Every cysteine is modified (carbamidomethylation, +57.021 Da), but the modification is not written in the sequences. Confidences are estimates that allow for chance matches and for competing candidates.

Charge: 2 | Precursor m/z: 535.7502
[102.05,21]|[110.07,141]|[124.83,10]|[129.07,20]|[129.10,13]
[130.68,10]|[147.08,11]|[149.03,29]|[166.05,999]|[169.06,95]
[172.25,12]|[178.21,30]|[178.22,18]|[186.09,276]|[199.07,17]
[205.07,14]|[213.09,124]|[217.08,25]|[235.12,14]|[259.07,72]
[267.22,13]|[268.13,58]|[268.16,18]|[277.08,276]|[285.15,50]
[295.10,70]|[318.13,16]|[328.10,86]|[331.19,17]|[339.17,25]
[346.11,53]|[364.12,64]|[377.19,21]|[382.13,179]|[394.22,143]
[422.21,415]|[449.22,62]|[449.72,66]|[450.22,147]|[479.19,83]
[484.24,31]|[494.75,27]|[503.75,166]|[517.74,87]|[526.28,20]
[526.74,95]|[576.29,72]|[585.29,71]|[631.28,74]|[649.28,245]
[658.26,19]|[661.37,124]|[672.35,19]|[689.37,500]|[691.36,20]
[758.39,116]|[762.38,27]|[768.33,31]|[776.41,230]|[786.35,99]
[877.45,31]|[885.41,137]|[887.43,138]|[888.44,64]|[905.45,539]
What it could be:
#1 GQVHPGISEM(ox) (confidence 99%)
Mods: oxidation on M10
Formula: C44H71N13O16S
Calculated monoisotopic mass: 1069.4862 Da
Precursor mass error: -0.4 ppm
Intensity explained: 82%
Bonds covered: 7 of 9
Precursor neutral mass: 1069.486 Da
Stretches of unproven order: G1-Q2, P5-G6
Peak labels: 102.05 (imm E), 110.07 (imm H), 166.05 (y1), 169.06 (b2-17), 186.09 (b2), 199.07 (internal-SE-18), 217.08 (internal-SE), 235.12 (internal-HP), 268.13 (b3-17), 268.16 (internal-PGI), 277.08 (y2-18), 285.15 (b3), 295.10 (y2), 318.13 (y3-64), 364.12 (y3-18), 382.13 (y3), 394.22 (a4), 422.21 (b4), 484.24 (internal-PGISE), 503.75 (p-64^2), 526.74 (p-18^2), 576.29 (b6), 585.29 (y6-64), 631.28 (y6-18), 649.28 (y6), 661.37 (a7), 672.35 (b7-17), 689.37 (b7), 758.39 (b8-18), 768.33 (y7-18), 776.41 (b8), 786.35 (y7), 877.45 (a9), 885.41 (y8), 887.43 (b9-18), 905.45 (b9)

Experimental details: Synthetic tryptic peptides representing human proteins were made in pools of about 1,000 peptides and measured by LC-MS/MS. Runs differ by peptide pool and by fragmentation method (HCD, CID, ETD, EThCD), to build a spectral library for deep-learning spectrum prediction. Recorded with HCD fragmentation (instrument: Orbitrap Fusion ETD). No biological sample was used; the peptides were synthesised.